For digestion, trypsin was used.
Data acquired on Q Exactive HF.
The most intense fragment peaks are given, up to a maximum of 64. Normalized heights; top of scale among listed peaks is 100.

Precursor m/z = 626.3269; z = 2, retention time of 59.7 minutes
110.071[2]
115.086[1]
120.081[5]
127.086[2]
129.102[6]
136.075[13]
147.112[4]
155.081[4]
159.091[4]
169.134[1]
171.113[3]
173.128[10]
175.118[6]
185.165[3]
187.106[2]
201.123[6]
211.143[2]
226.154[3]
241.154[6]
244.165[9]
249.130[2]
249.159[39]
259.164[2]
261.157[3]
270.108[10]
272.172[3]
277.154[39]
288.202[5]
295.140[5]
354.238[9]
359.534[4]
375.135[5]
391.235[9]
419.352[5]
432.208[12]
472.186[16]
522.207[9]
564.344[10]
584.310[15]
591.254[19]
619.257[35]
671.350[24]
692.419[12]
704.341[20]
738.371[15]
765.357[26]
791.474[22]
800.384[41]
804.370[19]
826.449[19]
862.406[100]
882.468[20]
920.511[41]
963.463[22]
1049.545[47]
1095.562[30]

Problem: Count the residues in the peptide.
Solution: 11 amino acid residues.

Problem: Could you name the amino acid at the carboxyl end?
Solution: Lysine [K].

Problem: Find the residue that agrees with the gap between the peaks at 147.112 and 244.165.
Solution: The distance between the peaks is 97.053, which fits the residue mass of proline (P), 97.053.

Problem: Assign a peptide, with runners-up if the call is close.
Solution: LYIPGDMAFPK (high, 99%)

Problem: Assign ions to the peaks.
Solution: 862.406 is y8; 277.154 is b2; 249.159 is a2; 619.257 is int. PGDMAF; 765.357 is y7; 472.186 is int. PGDMA; 136.075 is Y immonium; 270.108 is int. PGD; 244.165 is y2; 391.235 is y3; 129.102 is y1-18; 375.135 is int. GDMA; 120.081 is F immonium; 147.112 is y1; 226.154 is y2-18

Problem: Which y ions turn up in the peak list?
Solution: y1, y2, y3, y7 and y8.